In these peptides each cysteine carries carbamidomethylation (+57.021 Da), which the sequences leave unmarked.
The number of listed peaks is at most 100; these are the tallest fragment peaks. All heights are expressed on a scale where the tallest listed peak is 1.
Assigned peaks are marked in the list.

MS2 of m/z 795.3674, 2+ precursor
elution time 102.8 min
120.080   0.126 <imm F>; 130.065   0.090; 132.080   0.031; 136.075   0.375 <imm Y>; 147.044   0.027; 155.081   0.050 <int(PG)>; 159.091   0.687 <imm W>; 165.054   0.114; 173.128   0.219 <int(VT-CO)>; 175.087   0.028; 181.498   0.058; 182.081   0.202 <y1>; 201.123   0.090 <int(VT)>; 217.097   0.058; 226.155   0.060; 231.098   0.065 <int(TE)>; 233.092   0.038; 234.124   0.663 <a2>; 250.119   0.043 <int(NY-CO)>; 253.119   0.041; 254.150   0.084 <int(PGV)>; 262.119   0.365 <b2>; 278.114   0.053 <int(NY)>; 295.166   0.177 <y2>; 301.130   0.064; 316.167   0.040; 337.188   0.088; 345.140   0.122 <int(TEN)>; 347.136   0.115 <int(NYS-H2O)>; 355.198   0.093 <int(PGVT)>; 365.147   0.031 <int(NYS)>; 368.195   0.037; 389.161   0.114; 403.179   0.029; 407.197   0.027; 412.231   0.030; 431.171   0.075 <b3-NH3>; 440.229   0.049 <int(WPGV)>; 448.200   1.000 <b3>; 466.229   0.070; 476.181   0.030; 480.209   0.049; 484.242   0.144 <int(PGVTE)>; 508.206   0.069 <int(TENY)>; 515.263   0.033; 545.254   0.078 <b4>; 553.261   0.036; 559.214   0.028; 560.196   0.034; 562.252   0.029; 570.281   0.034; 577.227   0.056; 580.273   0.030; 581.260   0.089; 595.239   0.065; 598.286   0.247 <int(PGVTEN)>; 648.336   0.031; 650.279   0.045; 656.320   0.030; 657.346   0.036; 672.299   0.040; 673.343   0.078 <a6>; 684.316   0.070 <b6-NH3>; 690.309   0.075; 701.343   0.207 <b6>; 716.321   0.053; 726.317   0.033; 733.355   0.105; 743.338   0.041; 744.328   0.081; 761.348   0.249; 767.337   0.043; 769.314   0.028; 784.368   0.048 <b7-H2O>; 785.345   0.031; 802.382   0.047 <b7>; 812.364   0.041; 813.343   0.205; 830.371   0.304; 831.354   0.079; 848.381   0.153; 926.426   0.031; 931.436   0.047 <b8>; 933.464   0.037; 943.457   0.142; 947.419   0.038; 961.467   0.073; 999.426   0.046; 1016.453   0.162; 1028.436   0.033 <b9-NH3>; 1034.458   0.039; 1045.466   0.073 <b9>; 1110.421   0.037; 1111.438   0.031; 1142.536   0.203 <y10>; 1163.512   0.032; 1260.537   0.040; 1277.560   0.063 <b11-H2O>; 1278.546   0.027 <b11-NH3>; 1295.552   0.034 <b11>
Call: NFWPGVTENYSIY, secure
Modified residues: none; Molecular formula: C76H100N16O22; Explained intensity: 61%; Bonds covered: 9 of 12; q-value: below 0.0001; Precursor neutral mass: 1588.720 Da; Order not shown by the fragments: N1-F2, G5-V6, Y10-S11

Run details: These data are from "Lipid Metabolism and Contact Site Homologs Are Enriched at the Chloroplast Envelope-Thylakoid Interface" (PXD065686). The sample under study is from Lathyrus oleraceus. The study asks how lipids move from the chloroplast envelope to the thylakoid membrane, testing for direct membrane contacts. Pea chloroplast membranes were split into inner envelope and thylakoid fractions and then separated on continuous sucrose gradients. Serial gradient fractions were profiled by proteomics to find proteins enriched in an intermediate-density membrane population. Sample details: material: chloroplast membrane fraction; extract: sucrose gradient membrane fraction, in-gel tryptic digest. Cleavage enzyme: trypsin. The experiment used Orbitrap Eclipse as its mass spectrometer.